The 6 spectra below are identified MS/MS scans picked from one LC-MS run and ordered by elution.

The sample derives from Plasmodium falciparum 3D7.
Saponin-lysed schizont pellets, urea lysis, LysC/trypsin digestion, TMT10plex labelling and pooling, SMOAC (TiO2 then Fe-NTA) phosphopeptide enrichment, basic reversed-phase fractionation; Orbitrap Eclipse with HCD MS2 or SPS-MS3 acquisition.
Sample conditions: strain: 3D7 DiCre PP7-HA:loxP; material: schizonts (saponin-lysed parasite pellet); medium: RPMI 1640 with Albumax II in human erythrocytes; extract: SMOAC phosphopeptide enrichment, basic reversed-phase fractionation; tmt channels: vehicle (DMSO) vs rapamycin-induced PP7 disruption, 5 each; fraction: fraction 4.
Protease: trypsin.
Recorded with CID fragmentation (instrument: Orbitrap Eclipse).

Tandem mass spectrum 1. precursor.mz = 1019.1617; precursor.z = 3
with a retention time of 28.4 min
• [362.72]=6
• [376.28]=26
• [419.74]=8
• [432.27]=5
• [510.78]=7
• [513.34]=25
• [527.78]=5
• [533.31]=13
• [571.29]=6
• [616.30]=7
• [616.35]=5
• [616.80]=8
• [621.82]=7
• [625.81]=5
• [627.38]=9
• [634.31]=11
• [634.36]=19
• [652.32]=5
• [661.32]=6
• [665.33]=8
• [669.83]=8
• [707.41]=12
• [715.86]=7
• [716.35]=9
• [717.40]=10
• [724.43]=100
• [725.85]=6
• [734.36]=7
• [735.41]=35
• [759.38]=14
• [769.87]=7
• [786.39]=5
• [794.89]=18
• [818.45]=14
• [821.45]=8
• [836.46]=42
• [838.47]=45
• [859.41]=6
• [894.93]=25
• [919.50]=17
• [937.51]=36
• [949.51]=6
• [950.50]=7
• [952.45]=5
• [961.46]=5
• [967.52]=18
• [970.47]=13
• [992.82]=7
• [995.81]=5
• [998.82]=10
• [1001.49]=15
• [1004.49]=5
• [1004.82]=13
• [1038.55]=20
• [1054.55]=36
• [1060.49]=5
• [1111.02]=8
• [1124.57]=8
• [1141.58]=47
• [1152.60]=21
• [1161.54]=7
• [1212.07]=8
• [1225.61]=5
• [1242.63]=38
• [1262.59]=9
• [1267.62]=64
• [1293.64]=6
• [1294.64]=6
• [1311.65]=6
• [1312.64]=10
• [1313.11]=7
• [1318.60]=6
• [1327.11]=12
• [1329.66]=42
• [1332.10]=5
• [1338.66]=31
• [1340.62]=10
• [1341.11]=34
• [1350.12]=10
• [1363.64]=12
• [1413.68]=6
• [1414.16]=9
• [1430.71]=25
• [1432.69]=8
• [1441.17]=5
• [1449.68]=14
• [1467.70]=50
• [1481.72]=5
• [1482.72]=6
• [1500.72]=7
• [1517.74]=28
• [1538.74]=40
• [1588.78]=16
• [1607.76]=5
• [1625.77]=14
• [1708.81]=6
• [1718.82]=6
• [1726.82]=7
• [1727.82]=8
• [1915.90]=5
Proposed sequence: (tmt)-TTTTTTTTNDAEASTSTSSENPNHK(tmt) (prob. 99%)
Chemical formula: C117[13C]8H205N33[15N]2O53
Order taken from the database: T1-T2
Peak annotations:
y1 376.28
y2 513.34
y3 627.38
y4 724.43
y4 2+ 362.72
y5 838.47
y5 2+ 419.74
y6 967.52
y7 1054.55
y7 2+ 527.78
y8 1141.58
y8 2+ 571.29
y9 1242.63
y9 2+ 621.82
y10 1329.66
y10 2+ 665.33
y11 1430.71
y11 2+ 715.86
y12 1517.74
y12 2+ 759.38
y13 1588.78
y13 2+ 794.89
y14 2+ 859.41
y15 2+ 894.93
y16 2+ 952.45
b2 432.27
b3 533.31
b4 634.36
b5 735.41
b6 836.46
b7 937.51
b8 1038.55
b9 1152.60
b10 1267.62
b11 1338.66
b12 1467.70
b13 1538.74
b14 1625.77
b15 1726.82
y4-NH3 707.41
y5-NH3 821.45
y6-H2O 949.51
y9-NH3 1225.61
y10-H2O 1311.65
y10-NH3 1312.64
y11-NH3 1413.68
y12-NH3 1500.72
y13-NH3 2+ 786.39
b4-H2O 616.35
b5-H2O 717.40
b6-H2O 818.45
b7-H2O 919.50
b12-H2O 1449.68
b14-H2O 1607.76
b15-H2O 1708.81
b24-NH3 2+ 1332.10
y6-H2O M+1 950.50
b15 M+1 1727.82

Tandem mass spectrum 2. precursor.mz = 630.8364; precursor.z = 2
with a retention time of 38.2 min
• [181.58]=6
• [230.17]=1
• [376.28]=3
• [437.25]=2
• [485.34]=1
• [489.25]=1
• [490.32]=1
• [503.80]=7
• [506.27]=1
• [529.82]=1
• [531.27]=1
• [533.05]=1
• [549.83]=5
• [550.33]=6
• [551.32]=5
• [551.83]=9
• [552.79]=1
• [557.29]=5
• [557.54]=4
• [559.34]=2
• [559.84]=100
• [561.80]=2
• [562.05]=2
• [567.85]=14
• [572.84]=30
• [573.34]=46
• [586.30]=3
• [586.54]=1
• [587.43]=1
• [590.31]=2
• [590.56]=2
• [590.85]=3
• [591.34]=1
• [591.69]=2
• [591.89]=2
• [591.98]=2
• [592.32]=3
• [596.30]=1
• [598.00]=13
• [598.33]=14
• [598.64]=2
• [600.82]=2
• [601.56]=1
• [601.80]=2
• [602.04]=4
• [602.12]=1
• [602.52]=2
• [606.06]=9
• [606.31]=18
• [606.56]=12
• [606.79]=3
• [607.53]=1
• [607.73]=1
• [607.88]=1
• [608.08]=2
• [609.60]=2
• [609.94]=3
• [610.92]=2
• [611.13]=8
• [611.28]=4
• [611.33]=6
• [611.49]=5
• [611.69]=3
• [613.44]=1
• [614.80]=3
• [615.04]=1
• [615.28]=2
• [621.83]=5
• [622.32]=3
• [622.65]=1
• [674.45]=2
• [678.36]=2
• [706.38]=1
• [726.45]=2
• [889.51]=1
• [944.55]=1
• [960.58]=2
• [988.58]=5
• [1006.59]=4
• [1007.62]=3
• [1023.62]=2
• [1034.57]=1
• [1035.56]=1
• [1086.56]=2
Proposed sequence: (tmt)-VRATS(ph)YVR (prob. 85%); alternatively (tmt)-VRAT(ph)SYVR (prob. 5%)
The site of the modification is ambiguous.
Chemical formula: C49[13C]4H91N15[15N]O17P
Order taken from the database: V1-R2, A3-S5, Y6-V7
Peak annotations for the first candidate:
y3 437.25
b2 485.34
b7 1086.56
y4-H3PO4 506.27
y6-H3PO4 678.36
b5-H3PO4 726.45
b6-H3PO4 889.51
b7-H3PO4 988.58
p-H2O 2+ 621.83
p-NH3 2+ 622.32
cleaved tag 230.17

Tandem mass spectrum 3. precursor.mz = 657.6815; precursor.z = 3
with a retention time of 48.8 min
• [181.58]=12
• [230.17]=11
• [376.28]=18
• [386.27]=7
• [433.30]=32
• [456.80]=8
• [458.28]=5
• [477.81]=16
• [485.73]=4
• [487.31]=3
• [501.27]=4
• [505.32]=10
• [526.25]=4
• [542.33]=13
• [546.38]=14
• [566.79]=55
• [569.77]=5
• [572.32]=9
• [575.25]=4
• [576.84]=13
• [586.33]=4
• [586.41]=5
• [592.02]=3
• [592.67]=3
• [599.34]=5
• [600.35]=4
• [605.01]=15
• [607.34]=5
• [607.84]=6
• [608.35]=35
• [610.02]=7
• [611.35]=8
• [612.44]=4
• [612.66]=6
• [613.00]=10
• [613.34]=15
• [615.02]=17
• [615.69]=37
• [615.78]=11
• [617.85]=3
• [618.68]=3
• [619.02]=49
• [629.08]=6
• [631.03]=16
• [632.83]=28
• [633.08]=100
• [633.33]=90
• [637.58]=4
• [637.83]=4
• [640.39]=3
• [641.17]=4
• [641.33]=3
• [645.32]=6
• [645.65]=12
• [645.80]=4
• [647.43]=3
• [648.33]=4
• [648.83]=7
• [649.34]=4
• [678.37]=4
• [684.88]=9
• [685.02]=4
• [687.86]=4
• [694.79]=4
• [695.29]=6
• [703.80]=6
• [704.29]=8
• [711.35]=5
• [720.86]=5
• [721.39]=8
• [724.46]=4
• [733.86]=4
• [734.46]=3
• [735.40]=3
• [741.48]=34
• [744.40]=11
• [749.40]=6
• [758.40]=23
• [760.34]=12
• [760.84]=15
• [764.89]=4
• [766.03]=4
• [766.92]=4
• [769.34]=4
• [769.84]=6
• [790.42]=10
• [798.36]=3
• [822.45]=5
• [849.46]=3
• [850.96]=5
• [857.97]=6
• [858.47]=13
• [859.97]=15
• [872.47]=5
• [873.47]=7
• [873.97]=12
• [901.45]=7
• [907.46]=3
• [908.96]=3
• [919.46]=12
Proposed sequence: (tmt)-RIIEGRES(ph)SEEK(tmt) (prob. 99%)
Chemical formula: C74[13C]8H142N21[15N]2O30P
Order taken from the database: G5-R6, S9-E10
Peak annotations:
y1 376.28
y2 505.32
y4 721.39
y8 2+ 615.78
b1 386.27
b3 612.44
b4 741.48
b6 2+ 477.81
b7 2+ 542.33
b10 2+ 733.86
y2-H2O 487.31
y5-H3PO4 790.42
y6-H3PO4 919.46
y8-H3PO4 2+ 566.79
y10-H3PO4 2+ 687.86
y11-H3PO4 2+ 744.40
b4-NH3 724.46
b8-H3PO4 2+ 576.84
b10-H3PO4 2+ 684.88
b11-H3PO4 2+ 749.40
cleaved tag 230.17

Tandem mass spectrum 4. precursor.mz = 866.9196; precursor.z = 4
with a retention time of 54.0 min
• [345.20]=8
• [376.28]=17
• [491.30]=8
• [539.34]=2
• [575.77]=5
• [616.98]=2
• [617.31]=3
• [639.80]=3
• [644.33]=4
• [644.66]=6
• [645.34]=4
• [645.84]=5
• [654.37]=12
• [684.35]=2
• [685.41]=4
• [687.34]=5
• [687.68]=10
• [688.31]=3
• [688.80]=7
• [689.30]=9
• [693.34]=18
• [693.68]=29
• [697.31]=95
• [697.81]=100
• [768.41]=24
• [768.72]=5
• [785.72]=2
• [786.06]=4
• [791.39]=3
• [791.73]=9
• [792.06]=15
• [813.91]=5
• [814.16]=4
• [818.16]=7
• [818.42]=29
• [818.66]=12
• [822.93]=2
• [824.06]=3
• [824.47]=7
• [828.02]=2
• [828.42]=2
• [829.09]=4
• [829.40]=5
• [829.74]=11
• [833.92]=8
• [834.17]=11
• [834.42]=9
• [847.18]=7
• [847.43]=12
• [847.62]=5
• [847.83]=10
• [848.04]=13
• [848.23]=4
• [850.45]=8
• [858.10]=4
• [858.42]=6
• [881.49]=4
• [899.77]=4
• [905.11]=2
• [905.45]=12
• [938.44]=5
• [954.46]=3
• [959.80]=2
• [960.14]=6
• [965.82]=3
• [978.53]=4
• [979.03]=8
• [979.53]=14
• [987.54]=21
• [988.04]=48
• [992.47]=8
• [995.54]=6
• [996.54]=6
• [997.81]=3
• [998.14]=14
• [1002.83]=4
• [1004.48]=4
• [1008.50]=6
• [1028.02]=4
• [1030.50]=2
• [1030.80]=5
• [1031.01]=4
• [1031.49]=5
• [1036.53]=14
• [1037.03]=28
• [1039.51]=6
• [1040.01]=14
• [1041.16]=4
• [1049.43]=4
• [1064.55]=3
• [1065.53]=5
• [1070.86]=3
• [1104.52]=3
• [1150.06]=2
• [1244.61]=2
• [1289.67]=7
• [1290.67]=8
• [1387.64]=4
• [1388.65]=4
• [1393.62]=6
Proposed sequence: (tmt)-DERYNNEQDPK(tmt)TEPQS(ph)NINYDK(tmt) (prob. 99%)
Chemical formula: C136[13C]12H230N36[15N]3O54P
Order taken from the database: R3-E7, P10-E13, P14-S16
Peak annotations:
y1 376.28
y2 491.30
y3 654.37
y4 768.41
y5 881.49
y6 995.54
y9 1387.64
y13 2+ 1036.53
y20 3+ 997.81
b1 345.20
b7 2+ 575.77
b8 2+ 639.80
b9 1393.62
b9 2+ 697.31
b13 2+ 1039.51
b13 3+ 693.34
b18 3+ 899.77
y7-H3PO4 1064.55
y9-H3PO4 1289.67
y9-H3PO4 2+ 645.34
y13-H3PO4 2+ 987.54
b9-H2O 2+ 688.31
b9-NH3 2+ 688.80
b13-H2O 2+ 1030.50
b13-NH3 2+ 1031.01
int(PK(tmt)TE) 685.41
y9-H3PO4 2+ M+1 645.84
b9-NH3 2+ M+1 689.30
b13 3+ M+1 693.68
b9 2+ M+1 697.81
y13-H3PO4 2+ M+1 988.04
y6 M+1 996.54
y13 2+ M+1 1037.03
b13 2+ M+1 1040.01
y9-H3PO4 M+1 1290.67
y9 M+1 1388.65

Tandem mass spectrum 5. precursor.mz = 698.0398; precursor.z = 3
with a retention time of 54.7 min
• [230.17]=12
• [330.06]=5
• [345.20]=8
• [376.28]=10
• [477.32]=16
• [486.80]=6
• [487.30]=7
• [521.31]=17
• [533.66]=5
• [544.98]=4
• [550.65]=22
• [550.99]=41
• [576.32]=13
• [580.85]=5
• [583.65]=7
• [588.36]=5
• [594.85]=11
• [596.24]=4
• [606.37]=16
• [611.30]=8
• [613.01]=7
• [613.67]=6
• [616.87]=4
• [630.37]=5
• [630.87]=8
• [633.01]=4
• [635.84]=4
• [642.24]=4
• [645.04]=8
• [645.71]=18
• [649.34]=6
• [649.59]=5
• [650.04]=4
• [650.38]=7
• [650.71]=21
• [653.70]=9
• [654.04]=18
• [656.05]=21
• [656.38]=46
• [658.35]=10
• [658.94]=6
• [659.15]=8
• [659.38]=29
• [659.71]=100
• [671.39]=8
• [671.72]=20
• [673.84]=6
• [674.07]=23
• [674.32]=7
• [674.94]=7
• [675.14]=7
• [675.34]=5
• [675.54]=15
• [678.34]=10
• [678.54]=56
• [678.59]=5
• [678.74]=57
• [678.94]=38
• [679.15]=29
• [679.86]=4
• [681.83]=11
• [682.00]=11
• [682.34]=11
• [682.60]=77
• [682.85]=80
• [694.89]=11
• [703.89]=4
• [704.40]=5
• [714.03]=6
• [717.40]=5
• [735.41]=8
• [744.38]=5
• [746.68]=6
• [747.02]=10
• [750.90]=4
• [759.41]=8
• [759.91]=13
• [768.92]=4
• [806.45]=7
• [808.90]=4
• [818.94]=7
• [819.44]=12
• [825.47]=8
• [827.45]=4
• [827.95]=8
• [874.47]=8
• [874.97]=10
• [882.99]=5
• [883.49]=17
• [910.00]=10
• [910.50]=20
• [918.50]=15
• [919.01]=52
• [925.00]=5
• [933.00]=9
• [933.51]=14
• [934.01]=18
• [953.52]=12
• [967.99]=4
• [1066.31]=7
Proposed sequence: (tmt)-DRK(tmt)NS(ph)FAEETK(tmt) (prob. 90%)
Chemical formula: C79[13C]12H150N20[15N]3O30P
Order taken from the database: R2-N4
Peak annotations:
y1 376.28
y2 477.32
y3 606.37
y4 735.41
y5 806.45
y6 953.52
y10 2+ 874.47
b1 345.20
b4 2+ 486.80
y3-H2O 588.36
y4-H2O 717.40
y10-H3PO4 2+ 825.47
b5-H3PO4 2+ 521.31
b6-H3PO4 2+ 594.85
b7-H3PO4 2+ 630.37
b8-H3PO4 2+ 694.89
b9-H3PO4 2+ 759.41
cleaved tag 230.17
b4 2+ M+1 487.30
b7-H3PO4 2+ M+1 630.87
b9-H3PO4 2+ M+1 759.91
y10 2+ M+1 874.97

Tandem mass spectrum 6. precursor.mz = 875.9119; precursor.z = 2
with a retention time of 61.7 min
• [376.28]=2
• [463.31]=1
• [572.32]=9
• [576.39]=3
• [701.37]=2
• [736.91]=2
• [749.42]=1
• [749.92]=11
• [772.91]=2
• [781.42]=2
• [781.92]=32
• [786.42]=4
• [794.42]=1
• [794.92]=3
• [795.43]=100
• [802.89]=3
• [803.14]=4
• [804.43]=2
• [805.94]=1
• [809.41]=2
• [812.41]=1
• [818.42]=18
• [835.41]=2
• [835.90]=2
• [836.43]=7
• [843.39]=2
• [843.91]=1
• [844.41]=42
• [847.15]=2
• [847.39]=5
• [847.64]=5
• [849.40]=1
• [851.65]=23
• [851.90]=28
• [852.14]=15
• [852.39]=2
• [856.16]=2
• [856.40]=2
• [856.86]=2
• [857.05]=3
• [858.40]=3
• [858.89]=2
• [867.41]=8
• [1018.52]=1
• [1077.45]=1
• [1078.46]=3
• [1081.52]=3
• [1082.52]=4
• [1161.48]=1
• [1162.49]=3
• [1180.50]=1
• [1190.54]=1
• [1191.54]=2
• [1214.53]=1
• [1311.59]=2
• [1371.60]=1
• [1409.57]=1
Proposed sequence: (tmt)-INDEM(ox)C(cam)S(ph)LSK(tmt) (prob. 90%)
Chemical formula: C63[13C]8H122N15[15N]2O27PS2
Order taken from the database: I1-D3, M5-S7
Peak annotations:
y1 376.28
y2 463.31
y3 576.39
b3 572.32
b4 701.37
y7-H3PO4 1081.52
y7-H2O 1161.48
b7-H3PO4 1077.45
b8-H3PO4 1190.54
p-CH4SO 2+ 843.91
b8-H3PO4 M+1 1191.54